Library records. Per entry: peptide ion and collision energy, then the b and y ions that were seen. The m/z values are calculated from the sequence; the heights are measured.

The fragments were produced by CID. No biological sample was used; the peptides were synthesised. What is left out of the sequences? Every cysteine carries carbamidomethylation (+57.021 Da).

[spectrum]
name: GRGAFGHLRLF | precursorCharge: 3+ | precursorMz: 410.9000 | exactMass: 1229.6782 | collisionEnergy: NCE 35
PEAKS
m/z 166.086 | y 92 | ann y1
m/z 214.130 | y 11 | ann b2
m/z 279.170 | y 23 | ann y2
m/z 342.188 | y 562 | ann b4
m/z 343.211 | y 655 | ann y5 2+
m/z 371.722 | y 172 | ann y6 2+
m/z 435.271 | y 276 | ann y3
m/z 445.256 | y 23 | ann y7 2+
m/z 476.765 | y 253 | ann b9 2+
m/z 489.257 | y 115 | ann b5
m/z 509.285 | y 103 | ann y9 2+
m/z 533.307 | y 138 | ann b10 2+
m/z 546.278 | y 539 | ann b6
m/z 548.355 | y 999 | ann y4
m/z 683.337 | y 46 | ann b7
m/z 685.414 | y 69 | ann y5
m/z 742.436 | y 34 | ann y6

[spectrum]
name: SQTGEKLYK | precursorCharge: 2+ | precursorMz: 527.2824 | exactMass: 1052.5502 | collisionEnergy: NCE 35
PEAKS
m/z 216.098 | y 270 | ann b2
m/z 310.176 | y 120 | ann y2
m/z 317.146 | y 70 | ann b3
m/z 419.737 | y 160 | ann y7 2+
m/z 423.260 | y 70 | ann y3
m/z 483.766 | y 60 | ann y8 2+
m/z 503.210 | y 60 | ann b5
m/z 551.355 | y 140 | ann y4
m/z 631.305 | y 20 | ann b6
m/z 680.398 | y 30 | ann y5
m/z 737.419 | y 400 | ann y6
m/z 744.389 | y 140 | ann b7
m/z 838.467 | y 999 | ann y7
m/z 907.452 | y 210 | ann b8

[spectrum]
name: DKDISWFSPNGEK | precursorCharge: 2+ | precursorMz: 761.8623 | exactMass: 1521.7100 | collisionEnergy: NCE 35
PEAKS
m/z 244.129 | y 130 | ann b2
m/z 276.155 | y 10 | ann y2
m/z 316.156 | y 30 | ann y6 2+
m/z 333.177 | y 40 | ann y3
m/z 359.156 | y 260 | ann b3
m/z 373.179 | y 20 | ann b6 2+
m/z 447.220 | y 30 | ann y4
m/z 472.240 | y 280 | ann b4
m/z 482.730 | y 10 | ann y8 2+
m/z 490.230 | y 20 | ann b8 2+
m/z 526.246 | y 70 | ann y9 2+
m/z 538.756 | y 20 | ann b9 2+
m/z 544.273 | y 340 | ann y5
m/z 559.272 | y 100 | ann b5
m/z 582.788 | y 60 | ann y10 2+
m/z 595.777 | y 40 | ann b10 2+
m/z 624.288 | y 30 | ann b11 2+
m/z 631.305 | y 629 | ann y6
m/z 640.301 | y 30 | ann y11 2+
m/z 688.810 | y 50 | ann b12 2+
m/z 704.349 | y 220 | ann y12 2+
m/z 745.352 | y 340 | ann b6
m/z 778.373 | y 549 | ann y7
m/z 892.420 | y 250 | ann b7
m/z 964.452 | y 440 | ann y8
m/z 979.452 | y 160 | ann b8
m/z 1051.484 | y 999 | ann y9
m/z 1076.505 | y 10 | ann b9
m/z 1164.568 | y 260 | ann y10
m/z 1190.548 | y 50 | ann b10
m/z 1247.569 | y 20 | ann b11
m/z 1279.595 | y 270 | ann y11
m/z 1376.612 | y 80 | ann b12

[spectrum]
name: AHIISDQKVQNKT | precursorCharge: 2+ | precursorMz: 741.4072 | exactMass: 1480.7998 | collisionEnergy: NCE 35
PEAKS
m/z 209.103 | y 80 | ann b2
m/z 248.160 | y 30 | ann y2
m/z 322.187 | y 679 | ann b3
m/z 362.203 | y 70 | ann y3
m/z 435.271 | y 220 | ann b4
m/z 490.262 | y 110 | ann y4
m/z 522.303 | y 90 | ann b5
m/z 524.275 | y 20 | ann y9 2+
m/z 560.809 | y 30 | ann b10 2+
m/z 589.330 | y 150 | ann y5
m/z 617.831 | y 110 | ann b11 2+
m/z 637.330 | y 789 | ann b6
m/z 681.878 | y 999 | ann b12 2+
m/z 705.889 | y 140 | ann y12 2+
m/z 717.425 | y 90 | ann y6
m/z 765.389 | y 120 | ann b7
m/z 845.484 | y 460 | ann y7
m/z 893.484 | y 180 | ann b8
m/z 960.511 | y 160 | ann y8
m/z 992.552 | y 280 | ann b9
m/z 1047.543 | y 539 | ann y9
m/z 1120.611 | y 310 | ann b10
m/z 1160.627 | y 549 | ann y10
m/z 1234.654 | y 120 | ann b11
m/z 1273.711 | y 310 | ann y11

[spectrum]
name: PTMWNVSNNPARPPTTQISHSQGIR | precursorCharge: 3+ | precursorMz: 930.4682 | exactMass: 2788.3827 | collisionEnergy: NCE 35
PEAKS
m/z 330.148 | y 20 | ann b3
m/z 345.224 | y 10 | ann y3
m/z 473.283 | y 20 | ann y4
m/z 516.228 | y 40 | ann b4
m/z 560.315 | y 40 | ann y5
m/z 563.802 | y 30 | ann y10 2+
m/z 614.326 | y 50 | ann y11 2+
m/z 630.270 | y 50 | ann b5
m/z 662.852 | y 40 | ann y12 2+
m/z 684.828 | y 140 | ann b12 2+
m/z 697.374 | y 60 | ann y6
m/z 711.378 | y 549 | ann y13 2+
m/z 729.339 | y 120 | ann b6
m/z 733.354 | y 10 | ann b13 2+
m/z 781.880 | y 30 | ann b14 2+
m/z 784.406 | y 150 | ann y7
m/z 789.429 | y 220 | ann y14 2+
m/z 816.371 | y 150 | ann b7
m/z 824.948 | y 70 | ann y15 2+
m/z 832.404 | y 40 | ann b15 2+
m/z 873.474 | y 689 | ann y16 2+
m/z 882.928 | y 50 | ann b16 2+
m/z 897.490 | y 90 | ann y8
m/z 946.957 | y 40 | ann b17 2+
m/z 987.517 | y 180 | ann y18 2+
m/z 1003.499 | y 70 | ann b18 2+
m/z 1025.549 | y 50 | ann y9
m/z 1031.033 | y 999 | ann y19 2+
m/z 1044.457 | y 50 | ann b9
m/z 1047.015 | y 40 | ann b19 2+
m/z 1080.567 | y 350 | ann y20 2+
m/z 1115.545 | y 50 | ann b20 2+
m/z 1126.596 | y 40 | ann y10
m/z 1137.589 | y 519 | ann y21 2+
m/z 1141.510 | y 10 | ann b10
m/z 1159.061 | y 20 | ann b21 2+
m/z 1212.547 | y 20 | ann b11
m/z 1223.090 | y 50 | ann b22 2+
m/z 1227.644 | y 30 | ann y11
m/z 1230.628 | y 420 | ann y22 2+
m/z 1296.148 | y 200 | ann y23 2+
m/z 1308.143 | y 20 | ann b24 2+
m/z 1324.697 | y 30 | ann y12
m/z 1346.672 | y 60 | ann y24 2+
m/z 1368.648 | y 150 | ann b12
m/z 1421.750 | y 210 | ann y13

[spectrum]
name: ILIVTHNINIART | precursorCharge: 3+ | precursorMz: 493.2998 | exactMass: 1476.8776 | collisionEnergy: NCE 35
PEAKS
m/z 227.175 | y 100 | ann b2
m/z 340.259 | y 20 | ann b3
m/z 347.204 | y 30 | ann y3
m/z 439.328 | y 40 | ann b4
m/z 452.784 | y 40 | ann b8 2+
m/z 460.288 | y 30 | ann y4
m/z 469.762 | y 10 | ann y8 2+
m/z 509.806 | y 40 | ann b9 2+
m/z 520.286 | y 70 | ann y9 2+
m/z 566.348 | y 30 | ann b10 2+
m/z 569.820 | y 110 | ann y10 2+
m/z 574.331 | y 50 | ann y5
m/z 626.362 | y 999 | ann y11 2+
m/z 679.917 | y 30 | ann b12 2+
m/z 682.904 | y 70 | ann y12 2+
m/z 801.458 | y 20 | ann y7

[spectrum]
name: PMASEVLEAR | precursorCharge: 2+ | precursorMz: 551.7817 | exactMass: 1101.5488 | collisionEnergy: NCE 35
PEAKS
m/z 175.119 | y 20 | ann y1
m/z 229.101 | y 190 | ann b2
m/z 246.156 | y 150 | ann y2
m/z 300.138 | y 130 | ann b3
m/z 375.199 | y 130 | ann y3
m/z 387.170 | y 50 | ann b4
m/z 488.283 | y 220 | ann y4
m/z 503.255 | y 50 | ann y9 2+
m/z 516.212 | y 140 | ann b5
m/z 587.351 | y 250 | ann y5
m/z 615.281 | y 100 | ann b6
m/z 716.394 | y 150 | ann y6
m/z 728.365 | y 60 | ann b7
m/z 803.426 | y 360 | ann y7
m/z 857.407 | y 140 | ann b8
m/z 874.463 | y 999 | ann y8
m/z 928.444 | y 20 | ann b9
m/z 1005.503 | y 160 | ann y9

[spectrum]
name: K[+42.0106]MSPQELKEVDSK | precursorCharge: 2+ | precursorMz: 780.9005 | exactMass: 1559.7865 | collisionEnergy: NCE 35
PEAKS
m/z 234.145 | y 200 | ann y2
m/z 302.153 | y 180 | ann b2
m/z 349.172 | y 130 | ann y3
m/z 353.193 | y 10 | ann y6 2+
m/z 372.173 | y 10 | ann b6 2+
m/z 389.185 | y 330 | ann b3
m/z 448.240 | y 130 | ann y4
m/z 538.285 | y 20 | ann y9 2+
m/z 557.284 | y 30 | ann b9 2+
m/z 577.283 | y 210 | ann y5
m/z 586.812 | y 130 | ann y10 2+
m/z 606.818 | y 10 | ann b10 2+
m/z 614.297 | y 40 | ann b5
m/z 630.328 | y 549 | ann y11 2+
m/z 664.332 | y 20 | ann b11 2+
m/z 695.848 | y 80 | ann y12 2+
m/z 705.378 | y 210 | ann y6
m/z 707.848 | y 40 | ann b12 2+
m/z 743.339 | y 100 | ann b6
m/z 818.462 | y 230 | ann y7
m/z 856.423 | y 150 | ann b7
m/z 947.504 | y 120 | ann y8
m/z 984.518 | y 60 | ann b8
m/z 1075.563 | y 30 | ann y9
m/z 1113.561 | y 180 | ann b9
m/z 1172.616 | y 889 | ann y10
m/z 1212.629 | y 300 | ann b10
m/z 1259.648 | y 669 | ann y11
m/z 1327.656 | y 999 | ann b11
m/z 1390.688 | y 40 | ann y12
m/z 1414.688 | y 70 | ann b12